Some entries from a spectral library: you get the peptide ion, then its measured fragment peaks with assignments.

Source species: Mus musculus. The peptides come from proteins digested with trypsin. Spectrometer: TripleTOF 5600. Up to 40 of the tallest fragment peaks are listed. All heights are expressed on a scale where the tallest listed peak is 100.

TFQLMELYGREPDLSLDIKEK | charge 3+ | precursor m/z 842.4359
Masse 2524.471 Int. 100
Masse 1683.927 Int. 72
Masse 221.128 Int. 47 a2
Masse 1018.497 Int. 47
Masse 1075.568 Int. 46
Masse 1139.110 Int. 42 y19 2+
Masse 750.375 Int. 36
Masse 1662.836 Int. 31
Masse 952.989 Int. 30 y16 2+
Masse 1157.644 Int. 30 y10
Masse 1019.031 Int. 27 y17 2+ iso1
Masse 404.253 Int. 27 y3
Masse 1075.076 Int. 27 y18 2+
Masse 276.143 Int. 24
Masse 888.485 Int. 24 y15 2+
Masse 863.440 Int. 22 b7
Masse 377.199 Int. 22
Masse 249.128 Int. 21 b2
Masse 1519.718 Int. 21
Masse 1139.590 Int. 19
Masse 1018.536 Int. 19 y17 2+
Masse 377.178 Int. 18 b3
Masse 517.327 Int. 18 y4
Masse 1139.071 Int. 18
Masse 1259.632 Int. 16
Masse 832.433 Int. 16
Masse 258.144 Int. 15 y2-H2O
Masse 490.264 Int. 15 b4
Masse 889.021 Int. 14
Masse 953.514 Int. 13
Masse 1076.047 Int. 12
Masse 101.069 Int. 12
Masse 945.580 Int. 12 y8
Masse 1146.555 Int. 12
Masse 374.165 Int. 10
Masse 517.372 Int. 10
Masse 1131.107 Int. 10
Masse 632.332 Int. 9
Masse 1092.538 Int. 9
Masse 277.156 Int. 9
Confidence in the match: 99%